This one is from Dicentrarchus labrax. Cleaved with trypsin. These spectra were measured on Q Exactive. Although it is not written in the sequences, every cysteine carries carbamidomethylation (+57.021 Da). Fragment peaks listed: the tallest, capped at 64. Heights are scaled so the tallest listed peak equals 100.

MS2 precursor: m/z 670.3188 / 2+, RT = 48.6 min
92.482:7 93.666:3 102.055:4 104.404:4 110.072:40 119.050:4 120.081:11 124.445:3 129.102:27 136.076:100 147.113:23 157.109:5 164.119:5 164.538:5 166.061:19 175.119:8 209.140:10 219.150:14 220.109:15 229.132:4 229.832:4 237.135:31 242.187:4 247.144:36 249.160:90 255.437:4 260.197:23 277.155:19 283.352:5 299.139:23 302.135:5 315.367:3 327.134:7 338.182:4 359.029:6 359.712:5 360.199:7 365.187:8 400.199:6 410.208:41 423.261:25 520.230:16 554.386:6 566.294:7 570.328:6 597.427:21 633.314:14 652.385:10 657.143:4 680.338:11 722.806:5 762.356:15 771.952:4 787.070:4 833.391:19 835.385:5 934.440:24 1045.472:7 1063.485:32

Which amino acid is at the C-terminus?
Arginine, R.

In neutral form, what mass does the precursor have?
Computed: 1338.623 Da. Method: (m/z − 1.00728) × 2.

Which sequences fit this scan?
YIETAELCGGAR
Conf.: confident, 99%
Alternatives: nothing close

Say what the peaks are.
102.055 is imm E; 136.076 is imm Y; 157.109 is y1-H2O; 175.119 is y1; 229.132 is y2-NH3; 249.160 is a2; 277.155 is b2; 302.135 is int. ETA; 360.199 is y4; 520.230 is y5; 633.314 is y6; 762.356 is y7; 833.391 is y8; 934.440 is y9; 1045.472 is y10-H2O; 1063.485 is y10

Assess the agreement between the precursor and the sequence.
The expected m/z is 670.3192, making the error -0.6 ppm.

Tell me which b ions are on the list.
b2.

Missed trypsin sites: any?
Zero.

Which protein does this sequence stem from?
Dynamin-1-like protein (dnm1l, A0A8C4IMG3), residues 363 to 374 (other genes whose proteins hold it: 6).